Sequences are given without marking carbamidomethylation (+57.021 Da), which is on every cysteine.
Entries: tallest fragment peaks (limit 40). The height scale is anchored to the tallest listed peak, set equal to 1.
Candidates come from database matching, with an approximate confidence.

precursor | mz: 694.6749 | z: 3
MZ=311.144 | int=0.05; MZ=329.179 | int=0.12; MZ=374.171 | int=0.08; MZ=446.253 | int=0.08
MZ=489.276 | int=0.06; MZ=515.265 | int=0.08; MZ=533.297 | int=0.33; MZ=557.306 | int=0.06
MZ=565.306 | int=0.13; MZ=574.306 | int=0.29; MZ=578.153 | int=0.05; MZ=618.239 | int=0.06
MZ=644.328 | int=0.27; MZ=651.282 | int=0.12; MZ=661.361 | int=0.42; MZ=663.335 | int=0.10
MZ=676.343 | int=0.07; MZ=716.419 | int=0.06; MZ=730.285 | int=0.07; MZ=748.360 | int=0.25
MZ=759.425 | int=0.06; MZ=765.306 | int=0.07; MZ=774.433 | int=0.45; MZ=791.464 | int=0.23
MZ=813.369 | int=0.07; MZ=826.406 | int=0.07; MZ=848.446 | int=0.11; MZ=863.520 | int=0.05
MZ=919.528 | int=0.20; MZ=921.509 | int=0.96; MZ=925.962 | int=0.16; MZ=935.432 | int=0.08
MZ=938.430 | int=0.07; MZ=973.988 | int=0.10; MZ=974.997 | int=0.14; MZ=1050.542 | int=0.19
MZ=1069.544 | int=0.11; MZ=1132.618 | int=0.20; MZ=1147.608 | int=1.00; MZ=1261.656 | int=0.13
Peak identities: 329.179 -> y3-H2O; 374.171 -> int PEF; 446.253 -> y4; 533.297 -> y5; 565.306 -> y10-H2O^2; 574.306 -> y10^2; 644.328 -> y6-NH3; 661.361 -> y6; 774.433 -> y7; 921.509 -> y8; 935.432 -> b9; 1050.542 -> y9; 1147.608 -> y10; 1261.656 -> y11
Putative IDs: {"GIFSGTEENPEFIQSVEAK": "highly likely"}
Molecular formula: C92H140N22O33; Calculated monoisotopic mass: 2080.9953 Da; Mass error: +3.6 ppm; Share of listed intensity explained: 63%; Bond coverage: 8 of 18; Protein: Rhodanese-like domain-containing protein 14, chloroplastic (At4g27700, Q94A65); Location: 137-155; Taxon: Arabidopsis thaliana; Observed mass: 2081.003 Da

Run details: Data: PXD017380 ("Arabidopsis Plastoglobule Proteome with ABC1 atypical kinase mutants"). The sample comes from Arabidopsis thaliana. Sample details: strain: Col-0; time: 2.5 weeks growth; medium: soil, 16 hour photoperiod. Proteolytic enzyme: trypsin. Spectra from Q Exactive.